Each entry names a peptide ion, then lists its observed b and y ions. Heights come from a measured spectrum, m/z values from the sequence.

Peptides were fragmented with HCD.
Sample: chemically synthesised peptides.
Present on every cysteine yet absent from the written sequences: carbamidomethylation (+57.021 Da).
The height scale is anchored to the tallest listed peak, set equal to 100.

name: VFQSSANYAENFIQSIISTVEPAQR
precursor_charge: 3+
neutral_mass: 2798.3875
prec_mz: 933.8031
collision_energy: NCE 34
mass_to_charge: [1000.542, 471.267, 887.458, 600.310, 800.426, 699.378, 1200.658, 175.119, 1328.717, 375.203, 247.144, 897.410, 1113.626, 1358.601, 1211.533, 1097.490, 734.347, 462.235, 1471.685, 620.304, 968.447, 1441.801, 303.178, 374.215, 1588.869, 549.267, 557.317]
int: [100, 98, 97, 45, 37, 33, 25, 20, 17, 16, 14, 13, 13, 12, 9, 7, 6, 5, 4, 4, 4, 4, 3, 2, 2, 2, 1]
assignment: ["y9+", "y4+", "y8+", "y5+", "y7+", "y6+", "y11+", "y1+", "y12+", "b3+", "b2+", "b8+", "y10+", "b12+", "b11+", "b10+", "b7+", "b4+", "b13+", "b6+", "b9+", "y13+", "y2+", "y3+", "y14+", "b5+", "y10++"]

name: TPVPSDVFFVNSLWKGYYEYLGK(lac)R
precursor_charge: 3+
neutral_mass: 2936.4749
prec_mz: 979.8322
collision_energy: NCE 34
mass_to_charge: [1197.078, 199.108, 175.119, 1115.546, 1253.620, 1282.131, 1320.660, 298.176]
int: [100, 88, 55, 38, 37, 25, 14, 12]
assignment: ["b20++", "b2+", "y1+", "b19++", "b21++", "b22++", "y21++", "b3+"]

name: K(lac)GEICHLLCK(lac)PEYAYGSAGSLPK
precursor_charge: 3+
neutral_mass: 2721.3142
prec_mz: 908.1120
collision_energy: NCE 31
mass_to_charge: [879.457, 1339.653, 716.394, 244.166, 1113.557, 950.494, 387.187, 670.330, 770.388, 455.726, 501.303, 258.145, 572.340, 147.113, 500.271, 1183.560, 659.372, 1242.600, 444.282, 330.190, 357.250, 1032.482, 1111.516, 1383.676, 621.804, 922.440, 1183.543, 1032.017, 1539.769, 740.868, 1480.729, 251.155]
int: [100, 87, 84, 77, 59, 51, 40, 29, 28, 27, 25, 16, 16, 16, 15, 15, 12, 9, 9, 6, 5, 5, 4, 3, 2, 2, 2, 1, 1, 1, 1, 1]
assignment: ["y9+", "y13+", "y8+", "y2+", "y11+", "y10+", "b3+", "y13++", "y14++", "b7++", "y5+", "b2+", "y6+", "y1+", "b4+", "b9+", "y7+", "y12+", "y4+", "y7++", "y3+", "b16++", "b18++", "b10+", "y12++", "b14++", "b20++", "y18++", "y14+", "b11++", "b11+", "y5++"]